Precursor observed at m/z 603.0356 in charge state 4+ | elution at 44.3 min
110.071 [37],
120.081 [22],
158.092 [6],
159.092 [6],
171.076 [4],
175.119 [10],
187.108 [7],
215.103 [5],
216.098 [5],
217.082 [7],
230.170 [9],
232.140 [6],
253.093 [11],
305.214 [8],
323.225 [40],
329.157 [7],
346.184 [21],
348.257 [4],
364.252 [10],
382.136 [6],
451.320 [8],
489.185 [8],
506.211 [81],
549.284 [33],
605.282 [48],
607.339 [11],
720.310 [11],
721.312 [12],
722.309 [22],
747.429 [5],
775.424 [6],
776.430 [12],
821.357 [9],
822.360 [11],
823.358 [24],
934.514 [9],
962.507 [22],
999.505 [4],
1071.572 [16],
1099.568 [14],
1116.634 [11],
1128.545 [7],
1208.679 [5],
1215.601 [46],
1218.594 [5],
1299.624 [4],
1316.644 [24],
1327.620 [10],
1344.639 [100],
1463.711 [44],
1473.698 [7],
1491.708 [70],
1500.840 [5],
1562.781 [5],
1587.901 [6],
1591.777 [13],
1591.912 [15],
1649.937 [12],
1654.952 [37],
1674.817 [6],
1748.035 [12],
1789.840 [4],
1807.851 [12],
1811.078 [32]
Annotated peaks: {"175.119": "y1 +R", "232.140": "y2 +G", "346.184": "y3 +N", "506.211": "y4 +C[Carbamidomethyl]", "605.282": "y5 +V", "720.310": "y6 +D", "821.357": "y7 +T", "607.339": "b3 +[TMTpro]-TNS", "775.424": "b5 +PA", "158.092": "y1-17", "329.157": "y3-17", "489.185": "y4-17", "747.429": "a5", "382.136": "HDE internal", "110.071": "immonium H", "120.081": "immonium F", "159.092": "immonium W", "305.214": "whole tag"}
Peptide call: [TMTpro]-TNSPAWHDEFVTDVC[Carbamidomethyl]NGR
Confidence: 99%
Chemical formula: C97[13C]7H154N28[15N]2O34S
Mass error: -0.3 ppm
Matched intensity: 28%
Backbone bonds with an ion: 9 of 17
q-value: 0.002
Protein match: Protein kinase C epsilon type (Prkce, P09216)
Precursor neutral mass: 2408.113 Da
Order not shown by the fragments: T1-S3, P4-A5, W6-V11

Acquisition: The sample is from Rattus norvegicus. Sample details: material: hippocampus; time: young adult (8 weeks old at start); tmt mix: ethanol gavage and water gavage rats; fraction: 17. Digestion of the proteins employed trypsin. Instrument for these spectra: Q Exactive HF.